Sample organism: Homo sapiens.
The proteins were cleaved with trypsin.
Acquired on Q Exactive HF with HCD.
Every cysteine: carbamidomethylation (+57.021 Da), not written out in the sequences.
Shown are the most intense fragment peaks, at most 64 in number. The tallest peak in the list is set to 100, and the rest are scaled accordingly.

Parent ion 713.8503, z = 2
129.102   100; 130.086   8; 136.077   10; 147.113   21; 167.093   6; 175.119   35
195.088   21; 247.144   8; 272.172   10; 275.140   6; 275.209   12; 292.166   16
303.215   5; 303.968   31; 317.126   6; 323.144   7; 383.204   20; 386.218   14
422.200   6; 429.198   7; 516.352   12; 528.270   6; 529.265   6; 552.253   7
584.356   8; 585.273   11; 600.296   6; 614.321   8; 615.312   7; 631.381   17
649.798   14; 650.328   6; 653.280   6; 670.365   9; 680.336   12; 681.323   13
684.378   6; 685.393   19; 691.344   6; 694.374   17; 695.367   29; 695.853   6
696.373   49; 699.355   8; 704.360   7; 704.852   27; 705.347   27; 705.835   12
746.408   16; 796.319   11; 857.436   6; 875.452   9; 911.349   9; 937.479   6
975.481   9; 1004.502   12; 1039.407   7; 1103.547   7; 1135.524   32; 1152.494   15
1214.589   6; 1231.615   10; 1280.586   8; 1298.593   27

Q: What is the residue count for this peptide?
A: 11 residues in total.

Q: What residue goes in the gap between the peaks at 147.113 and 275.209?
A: Observed 128.096, residue mass 128.095, matched to lysine (K).

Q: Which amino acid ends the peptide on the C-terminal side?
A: Lysine [K].

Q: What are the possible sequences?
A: KYMEEN[+0.9840]DQLKK
Match confidence: 0.99

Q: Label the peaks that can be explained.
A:
129.10 y1-H2O
1135.52 y9
1298.59 y10
704.85 parent-H2O++
705.35 parent-NH3++
147.11 y1
631.38 y5
746.41 y6
292.17 b2
1152.49 b9
649.80 y10++
516.35 y4
275.21 y2
1004.50 y8
796.32 b6
136.08 immonium Y
911.35 b7
875.45 y7
130.09 y1-NH3
1280.59 b10
1039.41 b8
552.25 b4
857.44 y7-H2O
275.14 b2-NH3

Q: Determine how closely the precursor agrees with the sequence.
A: The error is +3.5 ppm relative to the theoretical m/z of 713.8478.